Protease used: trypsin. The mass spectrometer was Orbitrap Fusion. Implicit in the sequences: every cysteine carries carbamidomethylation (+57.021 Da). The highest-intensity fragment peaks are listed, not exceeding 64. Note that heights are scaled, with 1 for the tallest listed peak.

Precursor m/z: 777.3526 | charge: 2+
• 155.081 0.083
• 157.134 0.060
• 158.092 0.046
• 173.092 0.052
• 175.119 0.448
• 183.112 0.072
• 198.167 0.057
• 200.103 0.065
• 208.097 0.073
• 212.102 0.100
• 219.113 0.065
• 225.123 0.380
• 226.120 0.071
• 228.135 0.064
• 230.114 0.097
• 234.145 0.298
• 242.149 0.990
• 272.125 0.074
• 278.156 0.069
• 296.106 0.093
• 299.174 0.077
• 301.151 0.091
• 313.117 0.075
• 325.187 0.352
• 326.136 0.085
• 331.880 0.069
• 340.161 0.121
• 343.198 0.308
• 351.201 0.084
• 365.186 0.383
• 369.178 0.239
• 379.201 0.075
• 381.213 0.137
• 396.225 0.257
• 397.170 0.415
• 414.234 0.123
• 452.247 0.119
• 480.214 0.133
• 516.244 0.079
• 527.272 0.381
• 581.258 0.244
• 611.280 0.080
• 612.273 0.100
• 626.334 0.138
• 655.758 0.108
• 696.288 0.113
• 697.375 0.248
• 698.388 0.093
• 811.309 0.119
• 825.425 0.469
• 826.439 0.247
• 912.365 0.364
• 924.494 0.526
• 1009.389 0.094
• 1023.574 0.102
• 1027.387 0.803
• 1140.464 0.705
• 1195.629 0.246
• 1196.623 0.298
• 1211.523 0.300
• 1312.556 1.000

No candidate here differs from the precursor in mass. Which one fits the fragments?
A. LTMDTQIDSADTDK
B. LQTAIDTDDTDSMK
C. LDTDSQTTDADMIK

Option: B; peptide: LQTAIDTDDTDSMK. Matched b and y ions stand at 0 for A, 14 for B and 0 for C.

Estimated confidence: 0.99
Identified fragments: y2 (278.156) | y3 (365.186) | y4 (480.214) | y5 (581.258) | y6 (696.288) | y7 (811.309) | y8 (912.365) | y9 (1027.387) | y10 (1140.464) | y11 (1211.523) | y12 (1312.556) | b2 (242.149) | b3 (343.198) | b4 (414.234) | y9-H2O (1009.389) | b2-NH3 (225.123) | b3-H2O (325.187) | b4-H2O (396.225) | int TA-H2O (155.081) | int TA (173.092) | int QT-H2O (212.102) | int QT (230.114) | int QTA (301.151)